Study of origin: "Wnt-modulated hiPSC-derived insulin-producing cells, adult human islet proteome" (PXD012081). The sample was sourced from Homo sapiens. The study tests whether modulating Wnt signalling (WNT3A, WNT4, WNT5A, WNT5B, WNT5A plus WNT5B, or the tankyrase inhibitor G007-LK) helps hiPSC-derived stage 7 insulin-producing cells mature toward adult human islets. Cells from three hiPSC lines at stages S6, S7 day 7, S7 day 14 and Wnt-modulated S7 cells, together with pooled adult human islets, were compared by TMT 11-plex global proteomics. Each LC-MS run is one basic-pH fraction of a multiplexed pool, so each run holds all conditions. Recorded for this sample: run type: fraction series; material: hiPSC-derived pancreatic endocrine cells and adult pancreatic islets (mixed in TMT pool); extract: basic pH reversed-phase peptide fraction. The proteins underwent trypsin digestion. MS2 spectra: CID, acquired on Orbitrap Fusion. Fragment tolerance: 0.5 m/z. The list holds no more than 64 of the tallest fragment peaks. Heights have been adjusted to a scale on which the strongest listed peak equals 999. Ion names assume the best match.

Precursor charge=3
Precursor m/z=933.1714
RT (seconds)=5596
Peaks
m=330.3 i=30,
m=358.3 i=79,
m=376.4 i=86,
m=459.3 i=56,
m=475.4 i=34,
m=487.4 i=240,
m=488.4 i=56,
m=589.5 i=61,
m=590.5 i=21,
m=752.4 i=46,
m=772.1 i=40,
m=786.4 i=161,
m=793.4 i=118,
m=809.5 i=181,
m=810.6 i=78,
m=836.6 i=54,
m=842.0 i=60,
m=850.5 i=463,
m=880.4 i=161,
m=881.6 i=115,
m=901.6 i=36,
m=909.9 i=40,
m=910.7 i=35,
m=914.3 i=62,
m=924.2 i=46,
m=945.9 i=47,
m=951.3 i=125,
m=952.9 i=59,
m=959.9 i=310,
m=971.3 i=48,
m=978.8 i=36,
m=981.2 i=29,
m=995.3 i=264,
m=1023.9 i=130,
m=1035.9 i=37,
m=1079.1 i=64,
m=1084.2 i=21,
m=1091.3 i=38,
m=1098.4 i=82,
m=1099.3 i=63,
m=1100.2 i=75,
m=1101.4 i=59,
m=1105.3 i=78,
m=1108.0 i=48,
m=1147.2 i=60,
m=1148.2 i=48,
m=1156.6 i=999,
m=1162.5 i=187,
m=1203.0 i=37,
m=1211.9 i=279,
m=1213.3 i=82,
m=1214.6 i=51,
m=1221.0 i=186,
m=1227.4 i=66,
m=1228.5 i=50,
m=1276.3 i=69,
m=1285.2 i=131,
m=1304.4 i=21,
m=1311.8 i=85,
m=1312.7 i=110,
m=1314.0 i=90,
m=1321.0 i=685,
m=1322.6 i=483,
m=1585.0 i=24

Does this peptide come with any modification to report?
Yes, this peptide has a TMT 6/10/11-plex tag on the N-terminus, a TMT 6/10/11-plex tag on K10 and a TMT 6/10/11-plex tag on K19.

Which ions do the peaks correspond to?
y1 (376.4) | a2 (459.3) | y2 (475.4) | b2 (487.4) | b2 13C (488.4) | y3 (589.5) | y3 13C (590.5) | y4 (752.4) | b10 2+ (786.4) | y10 2+ (793.4) | y5 (809.5) | y5 13C (810.6) | b11 2+ (850.5) | y6 (880.4) | y6 13C (881.6) | y12 2+ (914.3) | b12 2+ (924.2) | y7 (951.3) | b13 2+ (959.9) | b7 (971.3) | y13 2+ (978.8) | b14 2+ (995.3) | b15 2+ (1023.9) | y14 2+ (1035.9) | y15 2+ (1079.1) | y8 or y16-H2O 2+ (1098.4) | b16 2+ (1105.3) | y17 2+ (1156.6) | b17 2+ (1162.5) | b18 2+ or y18-H2O 2+ (1211.9) | b9 (1213.3) | y18 2+ (1221.0) | y10 (1585.0)

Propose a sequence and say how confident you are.
#1 (tmt)-QEPGSNEEIK(tmt)EFAAGYNVK(tmt) (0.99)